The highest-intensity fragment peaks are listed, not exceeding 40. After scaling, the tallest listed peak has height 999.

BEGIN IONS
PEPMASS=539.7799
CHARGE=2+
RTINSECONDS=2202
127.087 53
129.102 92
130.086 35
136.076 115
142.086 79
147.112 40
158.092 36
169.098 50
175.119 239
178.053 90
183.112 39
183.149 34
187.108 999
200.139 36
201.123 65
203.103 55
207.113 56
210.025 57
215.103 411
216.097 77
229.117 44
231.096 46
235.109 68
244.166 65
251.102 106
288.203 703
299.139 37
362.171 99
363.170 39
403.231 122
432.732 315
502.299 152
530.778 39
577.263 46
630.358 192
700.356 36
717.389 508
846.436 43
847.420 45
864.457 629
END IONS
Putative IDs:
  DVFSQVDIR 99%
Modified residues: none
Theoretical neutral mass: 1077.5455 Da
Error: -0.2 ppm
Share of listed intensity explained: 81%
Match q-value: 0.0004
Source protein: Small ribosomal subunit protein uS9 (rps16, Q54Q51)
Position in protein: 62-70
Protein's organism: Dictyostelium discoideum
Precursor neutral mass: 1077.545 Da
Fragment annotation: 187.108 a2, 288.203 y2, 864.457 y7, 717.389 y6, 215.103 b2, 432.732 y7++, 175.119 y1, 630.358 y5, 502.299 y4, 403.231 y3, 362.171 b3, 216.097 SQ internal, 235.109 FS internal, 201.123 DI-CO internal, 207.113 FS-CO internal, 577.263 b5, 229.117 DI internal, 363.170 FSQ internal, 530.778 precursor-H2O++, 700.356 y6-NH3, 158.092 y1-NH3

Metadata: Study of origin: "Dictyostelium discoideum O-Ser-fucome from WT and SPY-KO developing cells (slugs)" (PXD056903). The sample was prepared from Dictyostelium discoideum. Conditions of this sample: strain: AX3; genotype: wild type; treatment: immunoprecipitation with anti-O-Ser-fucose antibody; extract: anti-FOS immunoprecipitate. Digestion protease: trypsin. Fragmentation: HCD; instrument: Q Exactive Plus.